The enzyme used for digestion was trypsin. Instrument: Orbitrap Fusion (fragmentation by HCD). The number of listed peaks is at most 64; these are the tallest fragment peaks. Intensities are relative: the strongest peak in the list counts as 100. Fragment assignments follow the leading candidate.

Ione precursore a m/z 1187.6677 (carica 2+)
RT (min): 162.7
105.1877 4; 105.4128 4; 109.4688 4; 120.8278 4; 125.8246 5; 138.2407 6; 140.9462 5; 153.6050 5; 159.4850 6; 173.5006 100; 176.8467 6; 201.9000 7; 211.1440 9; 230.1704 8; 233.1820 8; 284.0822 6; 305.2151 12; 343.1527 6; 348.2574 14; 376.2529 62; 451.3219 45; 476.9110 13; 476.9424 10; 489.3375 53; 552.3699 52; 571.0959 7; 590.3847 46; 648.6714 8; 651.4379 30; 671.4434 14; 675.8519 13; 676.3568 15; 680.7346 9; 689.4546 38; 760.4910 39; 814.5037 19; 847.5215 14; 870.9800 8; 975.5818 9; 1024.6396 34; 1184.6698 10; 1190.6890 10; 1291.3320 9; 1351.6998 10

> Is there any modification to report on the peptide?
Yes. The peptide carries the following: a TMTpro tag on the N-terminus, carbamidomethylation on C10 and a TMTpro tag on K16.

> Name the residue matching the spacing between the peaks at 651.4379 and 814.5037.
Spacing 163.0658 -> tyrosine (Y), residue mass 163.0633.

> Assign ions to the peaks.
211.1440 is int(PL), 305.2151 is tag ion, 348.2574 is a1, 376.2529 is b1, 451.3219 is y1, 489.3375 is b2, 552.3699 is y2, 590.3847 is b3, 651.4379 is y3, 671.4434 is b4-H2O, 689.4546 is b4, 760.4910 is b5, 814.5037 is y4, 847.5215 is b6, 975.5818 is b7, 1024.6396 is y6, 1184.6698 is y7

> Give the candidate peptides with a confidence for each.
  [TMTpro]-AITVASQTNC[Carbamidomethyl]PLYVTK[TMTpro] (0.99)

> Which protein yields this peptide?
Dihydropyrimidinase-related protein 3 (Dpysl3, Q62188), residues 239 to 254.

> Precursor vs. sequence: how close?
The mass error is -0.6 ppm, as the calculated m/z is 1187.6684.

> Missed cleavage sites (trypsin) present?
None were missed.

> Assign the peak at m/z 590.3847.
m/z 590.3847 = b3; the first 3 residues (AIT), charge 1+.